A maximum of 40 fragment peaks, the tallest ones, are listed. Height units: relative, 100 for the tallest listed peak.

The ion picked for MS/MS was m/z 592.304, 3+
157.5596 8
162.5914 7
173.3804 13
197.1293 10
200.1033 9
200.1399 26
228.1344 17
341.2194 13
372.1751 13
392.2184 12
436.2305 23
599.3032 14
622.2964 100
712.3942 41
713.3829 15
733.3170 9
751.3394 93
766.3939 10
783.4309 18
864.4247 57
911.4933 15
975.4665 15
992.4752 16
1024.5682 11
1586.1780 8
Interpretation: NLLQ[Deamidated]ELAQLEGEFNR
Conf.: 95%
Modified residues: deamidation on Q4
Formula: C77H123N21O27
Theoretical neutral mass: 1773.8897 Da
Intensity explained: 87%
Cleavages seen: 9 of 14
Source protein: Cell wall synthesis protein Wag31 (divIVA, A0A0D8FTM7)
Organism: Ferrimicrobium acidiphilum
Residues the ladder does not order: N1-L2, Q4-E5, G11-E12, F13-R15
Matched peaks:
ion	m/z
y3	436.2305
y5	622.2964
y6	751.3394
y7	864.4247
y8	992.4752
b2	228.1344
b3	341.2194
b5	599.3032
b6	712.3942
b7	783.4309
b8	911.4933
b9	1024.5682
y6-18	733.3170
y8-17	975.4665
b7-17	766.3939
a2	200.1399
internal AQ	200.1033
internal LQ[Deamidated]E	372.1751

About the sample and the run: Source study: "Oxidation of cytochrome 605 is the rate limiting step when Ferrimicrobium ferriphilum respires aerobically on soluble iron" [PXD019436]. Organism of origin: Ferrimicrobium acidiphilum DSM 19497. The enzyme used for digestion was trypsin. Run on Orbitrap Fusion, fragmented with HCD.